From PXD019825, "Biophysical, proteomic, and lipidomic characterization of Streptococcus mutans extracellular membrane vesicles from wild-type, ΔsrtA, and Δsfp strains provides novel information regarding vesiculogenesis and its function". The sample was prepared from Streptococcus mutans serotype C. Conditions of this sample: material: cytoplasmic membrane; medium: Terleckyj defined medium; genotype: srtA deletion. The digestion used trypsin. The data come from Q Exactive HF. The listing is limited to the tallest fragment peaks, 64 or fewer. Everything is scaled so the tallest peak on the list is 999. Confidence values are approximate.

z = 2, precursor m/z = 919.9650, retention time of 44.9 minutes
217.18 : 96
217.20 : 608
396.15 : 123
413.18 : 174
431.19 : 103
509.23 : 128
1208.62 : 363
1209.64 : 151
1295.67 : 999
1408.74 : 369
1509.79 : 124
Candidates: {"GSNATISGESLNLEYRK": "90%"}
Modified residues: none
Formula: C77H127N23O29
Precursor mass error: -0.8 ppm
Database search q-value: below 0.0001
Protein: MFS transporter (IGS65_006205, A0AAX1K0G0)
Taxon: Streptococcus mutans
Stretches of unproven order: G1-A4, G8-K17
Peak assignments: 1208.62 y_10 | 1295.67 y_11 +S | 1408.74 y_12 +I | 1509.79 y_13 +T | 431.19 b_5 | 413.18 b_5-18